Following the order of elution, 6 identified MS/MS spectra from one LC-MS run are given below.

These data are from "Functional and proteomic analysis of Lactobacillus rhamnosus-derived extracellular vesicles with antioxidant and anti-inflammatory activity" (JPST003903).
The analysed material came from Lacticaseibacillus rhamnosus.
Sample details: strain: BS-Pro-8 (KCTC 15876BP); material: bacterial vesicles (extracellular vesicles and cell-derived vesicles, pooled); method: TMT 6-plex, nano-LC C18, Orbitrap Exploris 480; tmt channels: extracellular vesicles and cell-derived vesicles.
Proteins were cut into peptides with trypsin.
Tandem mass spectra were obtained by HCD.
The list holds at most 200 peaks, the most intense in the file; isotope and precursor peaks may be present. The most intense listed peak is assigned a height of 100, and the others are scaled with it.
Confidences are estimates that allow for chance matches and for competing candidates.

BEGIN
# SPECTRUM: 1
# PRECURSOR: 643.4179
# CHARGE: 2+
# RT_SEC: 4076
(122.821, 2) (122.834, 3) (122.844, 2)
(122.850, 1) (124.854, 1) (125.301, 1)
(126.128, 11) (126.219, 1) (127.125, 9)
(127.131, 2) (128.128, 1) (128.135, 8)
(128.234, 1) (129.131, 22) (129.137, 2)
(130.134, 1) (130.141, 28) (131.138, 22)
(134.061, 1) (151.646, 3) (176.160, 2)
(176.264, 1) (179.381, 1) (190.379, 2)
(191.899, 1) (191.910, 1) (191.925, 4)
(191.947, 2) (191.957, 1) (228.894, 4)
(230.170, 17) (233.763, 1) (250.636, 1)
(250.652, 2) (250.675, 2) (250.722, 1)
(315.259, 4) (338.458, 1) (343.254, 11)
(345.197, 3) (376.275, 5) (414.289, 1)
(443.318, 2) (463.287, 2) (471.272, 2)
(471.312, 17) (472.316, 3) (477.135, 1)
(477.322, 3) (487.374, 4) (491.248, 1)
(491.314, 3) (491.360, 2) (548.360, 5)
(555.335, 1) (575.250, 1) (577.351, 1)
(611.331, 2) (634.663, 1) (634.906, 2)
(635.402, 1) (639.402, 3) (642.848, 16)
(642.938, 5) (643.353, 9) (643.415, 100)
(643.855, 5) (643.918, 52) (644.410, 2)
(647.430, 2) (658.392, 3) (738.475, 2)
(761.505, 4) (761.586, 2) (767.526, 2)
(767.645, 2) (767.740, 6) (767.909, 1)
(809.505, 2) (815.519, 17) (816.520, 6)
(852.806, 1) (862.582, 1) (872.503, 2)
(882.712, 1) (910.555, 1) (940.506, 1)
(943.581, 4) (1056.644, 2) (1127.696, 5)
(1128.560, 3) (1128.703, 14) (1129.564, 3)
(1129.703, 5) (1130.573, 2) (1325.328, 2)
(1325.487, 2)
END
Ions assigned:
| m/z | ion |
|---|---|
| 376.28 | y1 +K(+229.16) |
| 477.32 | y2 +T |
| 548.36 | y3 +A |
| 647.43 | y4 +V |
| 815.52 | y6 +PA |
| 943.58 | y7 +Q |
| 343.25 | b1 +(+229.16)-L |
| 471.31 | b2 +Q |
| 639.40 | b4 +PA |
| 738.48 | b5 +V |
| 809.51 | b6 +A |
| 910.56 | b7 +T |
| 463.29 | y7-H2O++ |
| 315.26 | a1 |
| 443.32 | a2 |
| 634.91 | prec-NH3++ |
| 643.42 | prec++ |
| 230.17 | tag ion |
| 126.13 | tag reporter |
| 127.13 | tag reporter |
| 127.13 | tag reporter |
| 128.13 | tag reporter |
| 128.14 | tag reporter |
| 129.13 | tag reporter |
| 129.14 | tag reporter |
| 130.13 | tag reporter |
| 130.14 | tag reporter |
| 131.14 | tag reporter |
| 472.32 | b2 isotope |
| 635.40 | prec-NH3++ isotope |
| 643.92 | prec++ isotope |
| 816.52 | y6 isotope |
Suggested sequence: (+229.16)-LQPAVATK(+229.16) (0.99)

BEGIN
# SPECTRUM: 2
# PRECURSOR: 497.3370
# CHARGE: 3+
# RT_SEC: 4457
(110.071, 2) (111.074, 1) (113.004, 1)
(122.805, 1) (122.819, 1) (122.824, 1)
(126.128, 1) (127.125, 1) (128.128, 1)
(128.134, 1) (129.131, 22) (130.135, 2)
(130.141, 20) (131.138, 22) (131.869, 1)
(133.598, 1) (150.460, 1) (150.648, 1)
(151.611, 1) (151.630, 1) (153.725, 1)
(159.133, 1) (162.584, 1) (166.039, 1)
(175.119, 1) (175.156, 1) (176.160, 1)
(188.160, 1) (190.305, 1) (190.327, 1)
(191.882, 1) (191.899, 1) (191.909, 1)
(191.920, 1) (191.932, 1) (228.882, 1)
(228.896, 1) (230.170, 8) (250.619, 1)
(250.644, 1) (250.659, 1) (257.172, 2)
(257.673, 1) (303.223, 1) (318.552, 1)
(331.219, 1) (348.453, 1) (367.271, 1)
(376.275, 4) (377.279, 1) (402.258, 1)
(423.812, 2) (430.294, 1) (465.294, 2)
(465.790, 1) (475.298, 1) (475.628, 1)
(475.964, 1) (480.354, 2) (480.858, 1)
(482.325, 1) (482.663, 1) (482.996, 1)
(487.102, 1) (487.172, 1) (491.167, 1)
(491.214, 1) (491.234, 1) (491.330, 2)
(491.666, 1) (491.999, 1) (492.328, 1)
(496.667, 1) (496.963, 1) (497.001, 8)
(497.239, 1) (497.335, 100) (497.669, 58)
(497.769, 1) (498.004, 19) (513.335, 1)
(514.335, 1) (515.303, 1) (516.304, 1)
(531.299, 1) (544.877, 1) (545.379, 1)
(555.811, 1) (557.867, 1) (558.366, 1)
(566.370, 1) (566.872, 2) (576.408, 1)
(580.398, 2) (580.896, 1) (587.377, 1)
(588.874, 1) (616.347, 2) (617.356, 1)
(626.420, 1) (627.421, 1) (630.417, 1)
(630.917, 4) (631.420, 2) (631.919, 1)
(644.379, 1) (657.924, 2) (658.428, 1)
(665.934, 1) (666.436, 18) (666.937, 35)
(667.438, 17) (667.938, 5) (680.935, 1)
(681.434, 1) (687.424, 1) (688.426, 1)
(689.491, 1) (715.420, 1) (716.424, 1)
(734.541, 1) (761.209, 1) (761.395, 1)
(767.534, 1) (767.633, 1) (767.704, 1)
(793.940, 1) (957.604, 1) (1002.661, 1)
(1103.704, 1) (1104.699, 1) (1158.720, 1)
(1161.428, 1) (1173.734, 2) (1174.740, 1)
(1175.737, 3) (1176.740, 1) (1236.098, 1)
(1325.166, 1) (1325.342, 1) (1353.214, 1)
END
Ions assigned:
| m/z | ion |
|---|---|
| 376.28 | y1 +K(+229.16) |
| 367.27 | y2++ +K(+229.16) |
| 423.81 | y3++ +L |
| 480.35 | y4++ +L |
| 544.88 | y5++ +E |
| 580.40 | y6++ +A |
| 331.22 | b1 +(+229.16)-T |
| 402.26 | b2 +A |
| 531.30 | b3 +E |
| 644.38 | b4 +L |
| 557.87 | b6++ +LK(+229.16) |
| 303.22 | a1 |
| 491.33 | prec-H2O+++ |
| 497.34 | prec+++ |
| 230.17 | tag ion |
| 126.13 | tag reporter |
| 127.13 | tag reporter |
| 128.13 | tag reporter |
| 128.13 | tag reporter |
| 129.13 | tag reporter |
| 130.14 | tag reporter |
| 130.14 | tag reporter |
| 131.14 | tag reporter |
| 377.28 | y1 isotope |
| 480.86 | y4++ isotope |
| 491.67 | prec-H2O+++ isotope |
| 492.00 | prec-H2O+++ 2nd isotope |
| 497.67 | prec+++ isotope |
| 498.00 | prec+++ 2nd isotope |
| 545.38 | y5++ isotope |
| 558.37 | b6++ isotope |
| 580.90 | y6++ isotope |
Suggested sequence: (+229.16)-TAELLK(+229.16)K(+229.16) (0.90)
Probable second peptide in the scan: (+229.16)-IGDTVM(+15.99)LHK(+229.16)/3 at m/z 496.63, with y2 513.34, b3 515.30, b4 616.35, y3 626.42, b5 715.42

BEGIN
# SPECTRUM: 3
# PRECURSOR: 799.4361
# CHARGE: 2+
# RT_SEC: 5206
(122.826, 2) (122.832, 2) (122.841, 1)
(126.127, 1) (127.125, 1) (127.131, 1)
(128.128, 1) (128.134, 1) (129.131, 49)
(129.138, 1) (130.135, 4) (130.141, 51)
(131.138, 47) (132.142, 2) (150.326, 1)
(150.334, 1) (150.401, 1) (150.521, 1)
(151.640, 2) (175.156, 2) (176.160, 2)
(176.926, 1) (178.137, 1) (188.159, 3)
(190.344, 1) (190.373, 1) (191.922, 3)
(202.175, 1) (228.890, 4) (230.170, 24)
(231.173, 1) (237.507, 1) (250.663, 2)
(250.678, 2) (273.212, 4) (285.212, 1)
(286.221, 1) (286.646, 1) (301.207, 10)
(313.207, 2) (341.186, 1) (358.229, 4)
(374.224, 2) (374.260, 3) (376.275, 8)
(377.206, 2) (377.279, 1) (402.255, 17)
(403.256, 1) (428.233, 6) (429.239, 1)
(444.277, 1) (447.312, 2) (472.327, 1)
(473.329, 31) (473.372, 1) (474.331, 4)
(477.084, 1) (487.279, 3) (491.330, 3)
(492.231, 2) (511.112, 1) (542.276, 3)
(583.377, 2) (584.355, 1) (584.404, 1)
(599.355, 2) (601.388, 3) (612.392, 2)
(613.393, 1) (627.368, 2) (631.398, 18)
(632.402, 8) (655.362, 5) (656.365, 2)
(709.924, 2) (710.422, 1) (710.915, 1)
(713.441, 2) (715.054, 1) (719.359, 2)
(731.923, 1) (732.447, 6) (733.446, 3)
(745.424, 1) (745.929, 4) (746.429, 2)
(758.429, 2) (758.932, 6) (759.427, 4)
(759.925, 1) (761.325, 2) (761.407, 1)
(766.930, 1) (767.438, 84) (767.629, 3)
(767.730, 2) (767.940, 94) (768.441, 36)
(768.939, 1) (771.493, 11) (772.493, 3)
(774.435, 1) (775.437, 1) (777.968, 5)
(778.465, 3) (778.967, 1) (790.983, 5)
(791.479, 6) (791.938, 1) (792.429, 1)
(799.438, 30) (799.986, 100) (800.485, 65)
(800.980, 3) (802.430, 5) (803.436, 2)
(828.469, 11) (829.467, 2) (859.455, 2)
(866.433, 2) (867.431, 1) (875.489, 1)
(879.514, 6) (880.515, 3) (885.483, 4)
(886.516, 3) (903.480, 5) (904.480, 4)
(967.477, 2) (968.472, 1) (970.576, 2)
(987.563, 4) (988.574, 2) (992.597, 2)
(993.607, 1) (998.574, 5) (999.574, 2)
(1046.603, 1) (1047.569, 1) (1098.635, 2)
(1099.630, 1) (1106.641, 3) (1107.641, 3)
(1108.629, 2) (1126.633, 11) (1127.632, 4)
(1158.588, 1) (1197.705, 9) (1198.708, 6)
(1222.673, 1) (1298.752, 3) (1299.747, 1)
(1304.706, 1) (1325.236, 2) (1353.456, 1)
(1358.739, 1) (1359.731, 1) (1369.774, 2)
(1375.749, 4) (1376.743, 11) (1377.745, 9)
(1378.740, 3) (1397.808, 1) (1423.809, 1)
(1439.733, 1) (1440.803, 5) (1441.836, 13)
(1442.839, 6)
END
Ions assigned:
| m/z | ion |
|---|---|
| 376.28 | y1 +K(+229.16) |
| 447.31 | y2 +A |
| 631.40 | y4 +PS |
| 732.45 | y5 +T |
| 879.51 | y6 +F |
| 992.60 | y7 +L |
| 1106.64 | y8 +N |
| 377.21 | b1 +(+229.16)-M(+15.99) |
| 492.23 | b2 +D |
| 719.36 | b4 +NL |
| 866.43 | b5 +F |
| 967.48 | b6 +T |
| 428.23 | b2-CH4SO |
| 542.28 | b3-CH4SO |
| 655.36 | b4-CH4SO |
| 802.43 | b5-CH4SO |
| 903.48 | b6-CH4SO |
| 767.44 | prec-CH4SO++ |
| 799.44 | prec++ |
| 230.17 | tag ion |
| 126.13 | tag reporter |
| 127.13 | tag reporter |
| 127.13 | tag reporter |
| 128.13 | tag reporter |
| 128.13 | tag reporter |
| 129.13 | tag reporter |
| 129.14 | tag reporter |
| 130.14 | tag reporter |
| 130.14 | tag reporter |
| 131.14 | tag reporter |
| 132.14 | tag reporter isotope |
| 231.17 | tag ion isotope |
| 377.28 | y1 isotope |
| 429.24 | b2-CH4SO isotope |
| 632.40 | y4 isotope |
| 656.37 | b4-CH4SO isotope |
| 733.45 | y5 isotope |
| 767.94 | prec-CH4SO++ isotope |
| 768.44 | prec-CH4SO++ 2nd isotope |
| 768.94 | prec-CH4SO++ 3rd isotope |
| 803.44 | b5-CH4SO isotope |
| 867.43 | b5 isotope |
| 880.52 | y6 isotope |
| 904.48 | b6-CH4SO isotope |
| 968.47 | b6 isotope |
| 993.61 | y7 isotope |
| 1107.64 | y8 isotope |
Suggested sequence: (+229.16)-M(+15.99)DNLFTPSAK(+229.16) (0.90)
Probable second peptide in the scan: (+229.16)-ATPITDGLQPK(+229.16)/2 at m/z 799.98, with b2 402.26, y2 473.33, y3 601.39, b4 612.39, b5 713.44, y5 771.49, b6 828.47, b7 885.48, y6 886.52, y7 987.56, b8 998.57, b9 1126.63, y9 1197.71, y10 1298.75

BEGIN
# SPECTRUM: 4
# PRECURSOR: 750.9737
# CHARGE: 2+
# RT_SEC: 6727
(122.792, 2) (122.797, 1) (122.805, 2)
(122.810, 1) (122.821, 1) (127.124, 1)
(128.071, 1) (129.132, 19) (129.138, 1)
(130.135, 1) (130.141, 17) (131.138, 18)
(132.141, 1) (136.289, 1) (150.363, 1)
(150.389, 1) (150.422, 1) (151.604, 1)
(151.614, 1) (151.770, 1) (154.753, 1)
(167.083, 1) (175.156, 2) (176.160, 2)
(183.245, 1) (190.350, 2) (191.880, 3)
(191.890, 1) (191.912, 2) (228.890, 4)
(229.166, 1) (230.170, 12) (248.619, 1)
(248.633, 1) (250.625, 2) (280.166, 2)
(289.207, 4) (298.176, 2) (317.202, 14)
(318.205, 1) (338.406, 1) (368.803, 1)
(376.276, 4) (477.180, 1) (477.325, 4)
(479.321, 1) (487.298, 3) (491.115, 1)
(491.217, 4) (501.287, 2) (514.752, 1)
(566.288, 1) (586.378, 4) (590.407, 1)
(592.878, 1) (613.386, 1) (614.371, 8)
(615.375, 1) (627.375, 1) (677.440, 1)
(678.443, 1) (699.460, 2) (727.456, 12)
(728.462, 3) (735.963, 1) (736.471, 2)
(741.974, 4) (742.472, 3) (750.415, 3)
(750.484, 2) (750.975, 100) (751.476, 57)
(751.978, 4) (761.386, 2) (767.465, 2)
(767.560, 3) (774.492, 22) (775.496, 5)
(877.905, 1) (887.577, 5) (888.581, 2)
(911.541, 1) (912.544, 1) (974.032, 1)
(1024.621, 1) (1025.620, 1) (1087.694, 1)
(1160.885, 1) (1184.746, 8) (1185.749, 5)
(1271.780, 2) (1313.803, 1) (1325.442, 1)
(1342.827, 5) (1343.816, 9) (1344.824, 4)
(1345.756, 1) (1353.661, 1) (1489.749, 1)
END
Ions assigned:
| m/z | ion |
|---|---|
| 376.28 | y1 +K(+229.16) |
| 477.33 | y2 +T |
| 590.41 | y3 +I |
| 677.44 | y4 +S |
| 774.49 | y5 +P |
| 887.58 | y6 +L |
| 1087.69 | y8 +SI |
| 1184.75 | y9 +P |
| 592.88 | y9++ |
| 317.20 | b1 +(+229.16)-S |
| 501.29 | b3 +PS |
| 614.37 | b4 +I |
| 727.46 | b5 +L |
| 911.54 | b7 +PS |
| 1024.62 | b8 +I |
| 289.21 | a1 |
| 586.38 | a4 |
| 699.46 | a5 |
| 741.97 | prec-H2O++ |
| 750.98 | prec++ |
| 280.17 | internal PSI-H2O |
| 298.18 | internal PSI |
| 230.17 | tag ion |
| 127.12 | tag reporter |
| 129.13 | tag reporter |
| 129.14 | tag reporter |
| 130.14 | tag reporter |
| 130.14 | tag reporter |
| 131.14 | tag reporter |
| 132.14 | tag reporter isotope |
| 318.21 | b1 isotope |
| 615.38 | b4 isotope |
| 678.44 | y4 isotope |
| 728.46 | b5 isotope |
| 742.47 | prec-H2O++ isotope |
| 751.48 | prec++ isotope |
| 751.98 | prec++ 2nd isotope |
| 775.50 | y5 isotope |
| 888.58 | y6 isotope |
| 912.54 | b7 isotope |
| 1025.62 | b8 isotope |
| 1185.75 | y9 isotope |
Suggested sequence: (+229.16)-SPSILPSITK(+229.16) (0.99)

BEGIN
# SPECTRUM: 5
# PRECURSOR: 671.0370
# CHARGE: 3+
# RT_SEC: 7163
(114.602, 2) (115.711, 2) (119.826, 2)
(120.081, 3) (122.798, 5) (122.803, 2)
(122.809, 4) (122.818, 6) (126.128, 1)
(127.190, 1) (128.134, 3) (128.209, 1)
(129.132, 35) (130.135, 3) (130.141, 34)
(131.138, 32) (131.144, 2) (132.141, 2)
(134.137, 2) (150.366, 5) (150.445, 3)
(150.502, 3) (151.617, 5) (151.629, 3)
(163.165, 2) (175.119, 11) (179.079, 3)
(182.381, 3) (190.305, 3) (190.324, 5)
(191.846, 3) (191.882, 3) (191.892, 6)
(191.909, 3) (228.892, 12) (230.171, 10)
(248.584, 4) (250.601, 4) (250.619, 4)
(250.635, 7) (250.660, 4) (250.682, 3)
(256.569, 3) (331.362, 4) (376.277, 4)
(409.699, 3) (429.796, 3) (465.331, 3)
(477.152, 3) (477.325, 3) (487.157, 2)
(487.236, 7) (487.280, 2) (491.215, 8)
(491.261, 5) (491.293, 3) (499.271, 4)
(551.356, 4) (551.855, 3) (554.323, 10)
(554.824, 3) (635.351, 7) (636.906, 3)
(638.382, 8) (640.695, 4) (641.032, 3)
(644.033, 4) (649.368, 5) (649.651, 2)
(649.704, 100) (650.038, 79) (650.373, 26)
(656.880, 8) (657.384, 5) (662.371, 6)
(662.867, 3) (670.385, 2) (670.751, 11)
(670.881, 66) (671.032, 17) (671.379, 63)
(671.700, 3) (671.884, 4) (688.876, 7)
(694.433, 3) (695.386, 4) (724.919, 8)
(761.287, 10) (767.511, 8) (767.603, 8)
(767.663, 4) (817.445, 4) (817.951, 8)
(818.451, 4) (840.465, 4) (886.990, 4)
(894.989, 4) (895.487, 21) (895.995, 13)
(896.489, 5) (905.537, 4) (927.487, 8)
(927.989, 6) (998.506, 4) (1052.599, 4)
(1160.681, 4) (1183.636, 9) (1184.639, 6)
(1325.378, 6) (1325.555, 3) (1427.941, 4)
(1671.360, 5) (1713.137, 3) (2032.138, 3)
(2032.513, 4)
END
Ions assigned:
| m/z | ion |
|---|---|
| 175.12 | y1 +R |
| 635.35 | y5 |
| 554.32 | y7++ +K(+229.16)D |
| 724.92 | y10++ +LLD |
| 817.95 | y12++ +AD |
| 688.88 | b8++ |
| 499.27 | b3-CH4SO |
| 840.47 | b6-CH4SO |
| 649.70 | prec-CH4SO+++ |
| 671.03 | prec+++ |
| 120.08 | imm F |
| 230.17 | tag ion |
| 126.13 | tag reporter |
| 128.13 | tag reporter |
| 129.13 | tag reporter |
| 130.14 | tag reporter |
| 130.14 | tag reporter |
| 131.14 | tag reporter |
| 131.14 | tag reporter |
| 132.14 | tag reporter isotope |
| 554.82 | y7++ isotope |
| 650.04 | prec-CH4SO+++ isotope |
| 650.37 | prec-CH4SO+++ 2nd isotope |
| 818.45 | y12++ isotope |
Suggested sequence: (+229.16)-M(+15.99)ADLLDK(+229.16)DIFAER (0.90)

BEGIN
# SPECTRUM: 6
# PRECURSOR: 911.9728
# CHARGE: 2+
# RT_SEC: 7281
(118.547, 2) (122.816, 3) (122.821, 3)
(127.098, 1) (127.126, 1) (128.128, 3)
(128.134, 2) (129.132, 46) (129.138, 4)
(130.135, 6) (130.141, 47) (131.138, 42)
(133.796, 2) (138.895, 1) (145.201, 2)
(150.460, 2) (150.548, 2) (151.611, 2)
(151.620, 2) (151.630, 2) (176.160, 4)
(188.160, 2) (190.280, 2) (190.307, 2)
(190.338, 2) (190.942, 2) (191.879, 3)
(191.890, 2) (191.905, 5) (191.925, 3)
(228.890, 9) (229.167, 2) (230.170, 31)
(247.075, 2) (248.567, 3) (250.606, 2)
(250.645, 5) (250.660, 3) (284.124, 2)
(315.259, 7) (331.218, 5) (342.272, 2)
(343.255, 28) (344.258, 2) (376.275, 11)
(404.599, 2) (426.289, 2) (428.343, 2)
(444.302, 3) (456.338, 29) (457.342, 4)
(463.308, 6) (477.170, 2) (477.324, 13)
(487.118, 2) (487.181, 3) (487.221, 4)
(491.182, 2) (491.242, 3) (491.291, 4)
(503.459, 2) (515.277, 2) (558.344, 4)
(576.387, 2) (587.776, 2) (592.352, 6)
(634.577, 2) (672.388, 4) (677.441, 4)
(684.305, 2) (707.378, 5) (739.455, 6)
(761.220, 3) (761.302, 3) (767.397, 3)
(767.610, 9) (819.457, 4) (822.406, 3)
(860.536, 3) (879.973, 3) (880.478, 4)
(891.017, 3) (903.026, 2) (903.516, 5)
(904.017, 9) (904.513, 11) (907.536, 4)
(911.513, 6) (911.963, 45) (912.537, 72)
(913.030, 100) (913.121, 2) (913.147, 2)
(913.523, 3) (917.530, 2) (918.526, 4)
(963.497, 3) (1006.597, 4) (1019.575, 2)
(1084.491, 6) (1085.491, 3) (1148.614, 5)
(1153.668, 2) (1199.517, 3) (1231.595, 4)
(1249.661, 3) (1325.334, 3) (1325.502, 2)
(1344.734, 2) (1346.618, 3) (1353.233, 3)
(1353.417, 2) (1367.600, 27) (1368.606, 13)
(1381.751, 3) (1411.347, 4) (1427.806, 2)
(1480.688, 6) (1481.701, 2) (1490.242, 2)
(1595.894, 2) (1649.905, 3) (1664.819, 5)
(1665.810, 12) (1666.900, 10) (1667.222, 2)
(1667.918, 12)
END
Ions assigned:
| m/z | ion |
|---|---|
| 376.28 | y1 +K(+229.16) |
| 477.32 | y2 +T |
| 592.35 | y3 +D |
| 707.38 | y4 +D |
| 822.41 | y5 +D |
| 1084.49 | y7 +MM |
| 1199.52 | y8 +D |
| 1367.60 | y10 +PA |
| 684.31 | y10++ |
| 1480.69 | y11 +I |
| 343.26 | b1 +(+229.16)-I |
| 456.34 | b2 +I |
| 739.46 | b5 +PAD |
| 1231.60 | b9 |
| 1346.62 | b10 +D |
| 315.26 | a1 |
| 428.34 | a2 |
| 284.12 | internal PAD |
| 230.17 | tag ion |
| 127.13 | tag reporter |
| 128.13 | tag reporter |
| 128.13 | tag reporter |
| 129.13 | tag reporter |
| 129.14 | tag reporter |
| 130.14 | tag reporter |
| 130.14 | tag reporter |
| 131.14 | tag reporter |
| 344.26 | b1 isotope |
| 457.34 | b2 isotope |
| 1085.49 | y7 isotope |
| 1368.61 | y10 isotope |
| 1481.70 | y11 isotope |
Suggested sequence: (+229.16)-IIPADMMDDDTK(+229.16) (0.99)